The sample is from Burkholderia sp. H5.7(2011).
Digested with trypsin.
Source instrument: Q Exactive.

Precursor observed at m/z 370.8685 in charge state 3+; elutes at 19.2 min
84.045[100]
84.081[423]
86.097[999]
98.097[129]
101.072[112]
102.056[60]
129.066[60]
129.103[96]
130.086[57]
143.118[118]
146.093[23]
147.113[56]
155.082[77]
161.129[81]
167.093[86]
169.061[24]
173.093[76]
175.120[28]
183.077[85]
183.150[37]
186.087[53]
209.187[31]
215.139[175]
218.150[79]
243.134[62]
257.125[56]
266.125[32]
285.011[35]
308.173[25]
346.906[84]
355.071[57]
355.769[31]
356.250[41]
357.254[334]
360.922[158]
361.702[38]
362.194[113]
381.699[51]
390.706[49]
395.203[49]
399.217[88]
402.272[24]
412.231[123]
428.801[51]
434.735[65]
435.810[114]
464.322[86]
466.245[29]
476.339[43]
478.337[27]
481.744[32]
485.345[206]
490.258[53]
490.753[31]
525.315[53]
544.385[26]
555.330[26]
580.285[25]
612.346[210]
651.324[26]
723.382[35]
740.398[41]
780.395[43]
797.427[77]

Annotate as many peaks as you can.
84.05 immonium E-H2O
84.08 immonium K-NH3
86.10 immonium L/I
101.07 immonium Q
102.06 immonium E
129.07 internal AG
129.10 y1-H2O
130.09 y1-NH3
147.11 y1
186.09 internal GQ
215.14 a2
218.15 y2
243.13 b2
257.13 internal AGQ
266.13 internal H[Carbamidomethyl]A
308.17 internal LH[Carbamidomethyl]
361.70 y6-H2O(2+)
362.19 y6-NH3(2+)
390.71 y7-NH3(2+)
395.20 y3-NH3
399.22 y7(2+)
412.23 y3
434.74 y8(2+)
525.32 y4
612.35 y5
723.38 y6-NH3
740.40 y6
780.40 y7-NH3
797.43 y7

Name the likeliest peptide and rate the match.
* IEAGQSLH[Carbamidomethyl]AK: fairly high

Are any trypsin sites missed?
No missed sites.

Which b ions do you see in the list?
b2.

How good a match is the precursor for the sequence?
Referenced to the computed m/z of 370.8683, the error is +0.7 ppm.

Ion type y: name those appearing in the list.
y1, y2, y3, y4, y5, y6, y7 and y8.